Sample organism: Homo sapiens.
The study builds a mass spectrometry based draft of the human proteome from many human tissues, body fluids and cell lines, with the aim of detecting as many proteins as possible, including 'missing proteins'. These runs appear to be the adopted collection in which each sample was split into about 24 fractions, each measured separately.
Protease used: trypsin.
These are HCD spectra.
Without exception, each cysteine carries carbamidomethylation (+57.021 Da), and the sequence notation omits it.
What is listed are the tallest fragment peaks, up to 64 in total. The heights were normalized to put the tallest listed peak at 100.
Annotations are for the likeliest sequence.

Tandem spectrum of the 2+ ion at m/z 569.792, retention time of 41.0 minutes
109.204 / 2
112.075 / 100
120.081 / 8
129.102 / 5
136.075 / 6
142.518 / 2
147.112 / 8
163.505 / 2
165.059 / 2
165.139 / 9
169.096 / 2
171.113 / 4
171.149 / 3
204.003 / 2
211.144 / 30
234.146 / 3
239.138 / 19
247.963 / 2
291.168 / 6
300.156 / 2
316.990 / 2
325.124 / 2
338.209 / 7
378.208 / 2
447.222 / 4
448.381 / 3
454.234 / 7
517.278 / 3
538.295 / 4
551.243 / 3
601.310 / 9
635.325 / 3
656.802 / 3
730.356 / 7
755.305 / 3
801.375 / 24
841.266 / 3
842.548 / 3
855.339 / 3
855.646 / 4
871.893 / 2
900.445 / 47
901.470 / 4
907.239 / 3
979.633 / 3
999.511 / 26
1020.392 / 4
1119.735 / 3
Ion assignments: 147.112 is y1 +K, 234.146 is y2 +S, 291.168 is y3 +G, 454.234 is y4 +Y, 601.310 is y5 +F, 801.375 is y7 +AE, 900.445 is y8 +V, 999.511 is y9 +V, 239.138 is b2 +[Acetyl]-PV, 338.209 is b3 +V, 538.295 is b5 +AE, 129.102 is y1-18, 112.075 is a1, 211.144 is a2, 171.113 is internal VA, 300.156 is internal VAE, 447.222 is internal VAEF, 120.081 is Imm-F, 136.075 is Imm-Y
Candidates, best first: {"[Acetyl]-PVVAEFYGSK": 0.99}
PTMs: acetylation on the N-terminus | Molecular formula: C54H79N11O16 | Theoretical neutral mass: 1137.5706 Da | Matched intensity: 78% | Cleavages seen: 8 of 9 | Protein: Serotransferrin (TF, P02787) | Residues: 98-107 | Neutral mass: 1137.569 Da